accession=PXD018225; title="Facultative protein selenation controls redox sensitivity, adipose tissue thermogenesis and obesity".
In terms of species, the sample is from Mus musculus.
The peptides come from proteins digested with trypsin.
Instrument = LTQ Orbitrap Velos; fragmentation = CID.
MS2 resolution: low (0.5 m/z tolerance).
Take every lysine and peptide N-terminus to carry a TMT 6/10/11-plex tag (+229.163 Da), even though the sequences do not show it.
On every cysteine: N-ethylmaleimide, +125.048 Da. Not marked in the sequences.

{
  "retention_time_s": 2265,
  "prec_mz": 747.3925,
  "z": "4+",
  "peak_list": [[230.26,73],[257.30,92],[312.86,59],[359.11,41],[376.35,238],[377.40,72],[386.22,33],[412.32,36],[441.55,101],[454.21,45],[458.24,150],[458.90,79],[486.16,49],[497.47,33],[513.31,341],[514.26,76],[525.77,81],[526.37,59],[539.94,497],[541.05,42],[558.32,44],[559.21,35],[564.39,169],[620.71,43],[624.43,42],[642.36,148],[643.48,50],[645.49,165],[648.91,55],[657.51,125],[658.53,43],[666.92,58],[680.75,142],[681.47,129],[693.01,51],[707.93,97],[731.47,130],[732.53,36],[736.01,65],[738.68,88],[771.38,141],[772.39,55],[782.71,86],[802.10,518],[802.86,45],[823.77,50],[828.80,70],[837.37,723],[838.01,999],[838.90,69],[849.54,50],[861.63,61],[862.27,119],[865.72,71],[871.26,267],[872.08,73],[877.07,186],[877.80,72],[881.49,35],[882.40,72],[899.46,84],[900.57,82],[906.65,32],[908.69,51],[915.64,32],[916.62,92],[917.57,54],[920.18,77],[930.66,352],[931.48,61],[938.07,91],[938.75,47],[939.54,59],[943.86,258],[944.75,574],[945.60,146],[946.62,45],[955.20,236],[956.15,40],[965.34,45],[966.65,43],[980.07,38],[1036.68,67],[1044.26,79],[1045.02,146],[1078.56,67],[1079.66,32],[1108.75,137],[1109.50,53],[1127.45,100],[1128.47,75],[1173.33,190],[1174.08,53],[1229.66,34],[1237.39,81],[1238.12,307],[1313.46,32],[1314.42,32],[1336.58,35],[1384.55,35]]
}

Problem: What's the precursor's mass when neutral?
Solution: The neutral mass is 2985.541 Da, from (m/z − 1.00728) × 4.

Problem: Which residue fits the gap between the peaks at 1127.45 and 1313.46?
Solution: The gap equals 186.01 and corresponds to tryptophan (W), which has a residue mass of 186.08.

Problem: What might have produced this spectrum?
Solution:
1) EAQKYPNAELAWCQEEHK (confidence 99%)

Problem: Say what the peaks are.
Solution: [(376.35, "y1"), (513.31, "y2"), (257.30, "y2^2+"), (642.36, "y3"), (771.38, "y4"), (899.46, "y5"), (1127.45, "y6"), (564.39, "y6^2+"), (1313.46, "y7"), (657.51, "y7^2+"), (1384.55, "y8"), (849.54, "y11^2+"), (906.65, "y12^2+"), (955.20, "y13^2+"), (877.07, "y17^3+"), (359.11, "b1"), (558.32, "b3"), (915.64, "b4"), (458.24, "b4^2+"), (1078.56, "b5"), (539.94, "b5^2+"), (645.49, "b7^2+"), (680.75, "b8^2+"), (802.10, "b10^2+"), (837.37, "b11^2+"), (930.66, "b12^2+"), (1045.02, "b13^2+"), (1108.75, "b14^2+"), (1173.33, "b15^2+"), (1237.39, "b16^2+"), (624.43, "y3-18"), (881.49, "y5-18"), (882.40, "y5-17"), (412.32, "b2-18"), (377.40, "y1 M+1"), (514.26, "y2 M+1"), (643.48, "y3 M+1"), (772.39, "y4 M+1"), (1079.66, "b5 M+1"), (1128.47, "y6 M+1")]

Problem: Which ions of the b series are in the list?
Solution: b1, b3, b4, b5, b7, b8, b10, b11, b12, b13, b14, b15 and b16.

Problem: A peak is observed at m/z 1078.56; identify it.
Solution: The signal at m/z 1078.56 is annotated b5: the first 5 residues (EAQKY), charge 1+.